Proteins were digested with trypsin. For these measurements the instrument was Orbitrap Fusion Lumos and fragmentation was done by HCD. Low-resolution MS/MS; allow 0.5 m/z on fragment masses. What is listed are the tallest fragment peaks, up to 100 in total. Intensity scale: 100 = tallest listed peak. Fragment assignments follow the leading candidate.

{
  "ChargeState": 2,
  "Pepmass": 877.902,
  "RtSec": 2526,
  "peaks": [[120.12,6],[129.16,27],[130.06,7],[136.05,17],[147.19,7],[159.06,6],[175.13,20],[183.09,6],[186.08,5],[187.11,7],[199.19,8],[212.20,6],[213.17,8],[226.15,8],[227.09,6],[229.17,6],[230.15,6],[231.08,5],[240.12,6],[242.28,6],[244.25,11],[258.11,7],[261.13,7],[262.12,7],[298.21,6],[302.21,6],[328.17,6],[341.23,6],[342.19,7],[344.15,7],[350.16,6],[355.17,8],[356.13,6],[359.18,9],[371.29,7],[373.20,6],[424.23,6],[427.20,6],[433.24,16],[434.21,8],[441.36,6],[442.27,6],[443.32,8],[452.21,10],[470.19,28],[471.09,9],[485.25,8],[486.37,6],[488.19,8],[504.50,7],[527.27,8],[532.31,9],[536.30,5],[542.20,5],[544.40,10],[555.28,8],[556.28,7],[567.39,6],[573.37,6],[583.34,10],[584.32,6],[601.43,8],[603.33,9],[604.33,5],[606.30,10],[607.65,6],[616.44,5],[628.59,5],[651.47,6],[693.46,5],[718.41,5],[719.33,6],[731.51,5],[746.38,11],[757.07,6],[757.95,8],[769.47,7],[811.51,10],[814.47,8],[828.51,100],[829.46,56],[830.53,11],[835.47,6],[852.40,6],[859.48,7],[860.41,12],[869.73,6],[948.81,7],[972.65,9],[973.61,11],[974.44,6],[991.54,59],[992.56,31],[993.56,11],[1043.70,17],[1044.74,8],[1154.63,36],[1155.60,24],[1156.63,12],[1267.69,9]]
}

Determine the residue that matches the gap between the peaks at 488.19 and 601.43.
For a gap of 113.24, the match is leucine or isoleucine (L/I), with residue mass 113.08.

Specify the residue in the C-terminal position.
Arginine, written R.

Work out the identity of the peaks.
  175.13 y1
  262.12 y2
  433.24 y4
  532.31 y5
  603.33 y6
  731.51 y7
  828.51 y8
  991.54 y9
  1154.63 y10
  1267.69 y11
  187.11 b2
  258.11 b3
  373.20 b4
  488.19 b5
  601.43 b6
  244.25 y2-H2O
  359.18 y3-NH3
  811.51 y8-NH3
  973.61 y9-H2O
  240.12 b3-H2O
  355.17 b4-H2O
  470.19 b5-H2O
  583.34 b6-H2O
  746.38 b7-H2O
  159.06 a2
  573.37 a6
  136.05 Y immonium
  471.09 b5-H2O M+1
  829.46 y8 M+1
  992.56 y9 M+1
  1155.60 y10 M+1

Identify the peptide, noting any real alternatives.
* EGADDLYYPQAVGNSR [99%]

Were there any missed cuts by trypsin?
Missed sites: 0.